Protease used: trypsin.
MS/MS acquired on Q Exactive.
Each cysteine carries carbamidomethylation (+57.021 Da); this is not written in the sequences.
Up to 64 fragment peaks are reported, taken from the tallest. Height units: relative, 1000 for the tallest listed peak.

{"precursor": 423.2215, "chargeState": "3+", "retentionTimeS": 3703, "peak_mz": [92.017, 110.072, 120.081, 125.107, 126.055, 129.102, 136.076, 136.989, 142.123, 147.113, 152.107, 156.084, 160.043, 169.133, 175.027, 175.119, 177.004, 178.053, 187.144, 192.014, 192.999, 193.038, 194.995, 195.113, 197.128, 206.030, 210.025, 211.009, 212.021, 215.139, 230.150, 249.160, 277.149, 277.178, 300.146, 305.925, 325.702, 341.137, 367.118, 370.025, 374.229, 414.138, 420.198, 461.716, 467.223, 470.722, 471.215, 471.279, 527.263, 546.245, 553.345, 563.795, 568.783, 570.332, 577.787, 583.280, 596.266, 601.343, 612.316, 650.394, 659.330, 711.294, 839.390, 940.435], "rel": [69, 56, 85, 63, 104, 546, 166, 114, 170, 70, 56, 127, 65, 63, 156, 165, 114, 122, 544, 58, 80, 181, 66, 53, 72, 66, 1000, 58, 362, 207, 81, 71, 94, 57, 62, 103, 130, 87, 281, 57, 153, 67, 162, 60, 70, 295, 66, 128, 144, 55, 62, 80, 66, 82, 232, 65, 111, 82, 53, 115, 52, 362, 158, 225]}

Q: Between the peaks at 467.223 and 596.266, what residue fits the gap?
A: The gap amounts to 129.043; the matching residue is glutamate (E) at residue mass 129.043.

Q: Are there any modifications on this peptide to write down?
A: The answer is no.

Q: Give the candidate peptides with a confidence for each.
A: LTLTKDEYER, very strong

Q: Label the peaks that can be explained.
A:
187.144,a2+
711.294,y5+
470.722,y7++
577.787,y9++
940.435,y7+
215.139,b2+
136.076,immonium Y
175.119,y1+
420.198,y6++
839.390,y6+
527.263,y8++
596.266,y4+
197.128,b2-H2O+
467.223,y3+
568.783,y9-H2O++
461.716,y7-H2O++

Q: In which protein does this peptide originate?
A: Immunoglobulin kappa constant (Igkc, P01837, Mus musculus), residues 72 to 81; the same sequence is also encoded elsewhere (other genes: 13).

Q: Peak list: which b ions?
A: b2.

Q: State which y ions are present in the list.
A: y1, y3, y4, y5, y6, y7, y8 and y9.

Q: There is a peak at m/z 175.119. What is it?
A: m/z 175.119, ion y1+, the last residue (R), charge 1+.